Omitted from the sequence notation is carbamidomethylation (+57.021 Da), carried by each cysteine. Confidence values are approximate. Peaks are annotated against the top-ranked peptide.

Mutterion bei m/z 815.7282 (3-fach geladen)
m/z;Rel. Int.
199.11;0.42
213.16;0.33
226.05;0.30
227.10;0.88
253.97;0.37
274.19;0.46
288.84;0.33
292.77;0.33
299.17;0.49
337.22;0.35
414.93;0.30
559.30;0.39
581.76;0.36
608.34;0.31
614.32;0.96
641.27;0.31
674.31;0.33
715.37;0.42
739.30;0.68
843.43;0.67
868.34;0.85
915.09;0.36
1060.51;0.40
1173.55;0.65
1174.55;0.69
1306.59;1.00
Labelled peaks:
* 274.19 = y2 +VR
* 614.32 = y5 +PNE
* 715.37 = y6 +T
* 843.43 = y7 +Q
* 1173.55 = y10 +NSE
* 299.17 = b3 +QVA
* 608.34 = b6-H2O
* 1174.55 = y10 M+1
Suggested sequence: QVALVDTPDWFNSEQTPNEVR, probability 90%
Matched intensity: 36%
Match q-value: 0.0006
From protein: Uncharacterized LOC115588455 (LOC115588455, A0A671TVD5)
Residues the ladder does not order: Q1-A3, L4-F11, N12-E14, P17-E19, V20-R21

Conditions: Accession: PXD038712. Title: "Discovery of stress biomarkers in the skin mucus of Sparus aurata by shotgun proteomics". Source organism: Sparus aurata. Protease: trypsin. For these measurements the instrument was Q Exactive.